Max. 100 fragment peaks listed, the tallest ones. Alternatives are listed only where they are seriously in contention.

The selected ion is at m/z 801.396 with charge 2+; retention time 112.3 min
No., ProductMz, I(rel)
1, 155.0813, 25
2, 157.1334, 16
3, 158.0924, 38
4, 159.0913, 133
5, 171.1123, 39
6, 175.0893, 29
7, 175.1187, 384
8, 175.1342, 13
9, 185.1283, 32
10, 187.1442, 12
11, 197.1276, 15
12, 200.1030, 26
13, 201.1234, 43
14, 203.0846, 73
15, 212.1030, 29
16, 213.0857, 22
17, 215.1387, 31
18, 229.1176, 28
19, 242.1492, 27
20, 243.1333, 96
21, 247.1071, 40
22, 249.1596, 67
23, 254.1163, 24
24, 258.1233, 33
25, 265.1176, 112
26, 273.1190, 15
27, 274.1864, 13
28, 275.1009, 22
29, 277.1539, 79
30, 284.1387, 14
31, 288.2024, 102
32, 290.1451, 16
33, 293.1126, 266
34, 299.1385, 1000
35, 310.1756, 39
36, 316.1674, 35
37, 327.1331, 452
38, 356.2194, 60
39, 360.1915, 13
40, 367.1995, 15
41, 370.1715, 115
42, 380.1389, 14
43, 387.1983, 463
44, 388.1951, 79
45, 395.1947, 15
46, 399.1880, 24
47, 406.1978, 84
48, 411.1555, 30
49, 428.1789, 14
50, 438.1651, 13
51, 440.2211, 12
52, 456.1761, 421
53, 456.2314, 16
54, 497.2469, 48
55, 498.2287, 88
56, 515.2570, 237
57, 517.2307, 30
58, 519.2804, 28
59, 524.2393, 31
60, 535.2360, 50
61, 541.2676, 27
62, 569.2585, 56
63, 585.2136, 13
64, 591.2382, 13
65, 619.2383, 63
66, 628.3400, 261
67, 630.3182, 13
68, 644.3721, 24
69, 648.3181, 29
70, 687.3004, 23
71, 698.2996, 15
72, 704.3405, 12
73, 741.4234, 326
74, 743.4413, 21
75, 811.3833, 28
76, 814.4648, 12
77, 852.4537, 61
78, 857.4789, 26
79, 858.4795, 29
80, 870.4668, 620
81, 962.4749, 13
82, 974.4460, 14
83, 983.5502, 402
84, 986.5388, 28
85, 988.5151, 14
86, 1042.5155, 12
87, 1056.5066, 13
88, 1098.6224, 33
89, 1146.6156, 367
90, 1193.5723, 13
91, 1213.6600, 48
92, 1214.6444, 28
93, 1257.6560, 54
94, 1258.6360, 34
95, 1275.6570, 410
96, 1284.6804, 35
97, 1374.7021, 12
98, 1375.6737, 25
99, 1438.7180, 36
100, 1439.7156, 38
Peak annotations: y1-NH3 at 158.0924, y1 at 175.1187, internal PD at 213.0857, internal IE-CO at 215.1387, internal LQ at 242.1492, internal IE at 243.1333, internal YI-CO at 249.1596, internal YE-CO at 265.1176, y2-NH3 at 273.1190, internal YE-H2O at 275.1009, internal YI at 277.1539, y2 at 290.1451, internal YE at 293.1126, a2 at 299.1385, b2 at 327.1331, internal IEL at 356.2194, y3-NH3 at 370.1715, y3 at 387.1983, internal EYI at 406.1978, a3 at 428.1789, b3-H2O at 438.1651, b3 at 456.1761, y4-H2O at 497.2469, y4-NH3 at 498.2287, y4 at 515.2570, internal YIEL at 519.2804, internal EYIE at 535.2360, internal YEYI at 569.2585, b4 at 619.2383, y5 at 628.3400, y6 at 741.4234, y7-H2O at 852.4537, y7 at 870.4668, b7 at 974.4460, y8 at 983.5502, y9 at 1146.6156, y10-H2O at 1257.6560, y10-NH3 at 1258.6360, y10 at 1275.6570, y11 at 1438.7180, y11 isotope at 1439.7156
Ranking:
1. YYEYIELLQPDR: confident
Molecular formula: C75H108N16O23 | Explained intensity: 81% | Cleavages seen: 11 of 11 | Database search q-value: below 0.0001 | Protein: Transcriptional regulator, merR family (SPO2912, Q5LPD6)

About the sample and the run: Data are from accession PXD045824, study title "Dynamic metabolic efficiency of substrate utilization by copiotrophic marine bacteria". Organisms in this study: Alteromonas macleodii and Ruegeria pomeroyi DSS-3. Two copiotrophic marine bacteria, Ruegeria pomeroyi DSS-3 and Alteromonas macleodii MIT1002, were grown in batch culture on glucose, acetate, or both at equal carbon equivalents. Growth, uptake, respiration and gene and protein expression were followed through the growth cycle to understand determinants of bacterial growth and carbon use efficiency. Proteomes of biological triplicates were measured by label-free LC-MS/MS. The sample: strain: DSS-3; material: cells; medium: acetate. Proteins were proteolysed with trypsin. Instrument for these spectra: Orbitrap Fusion.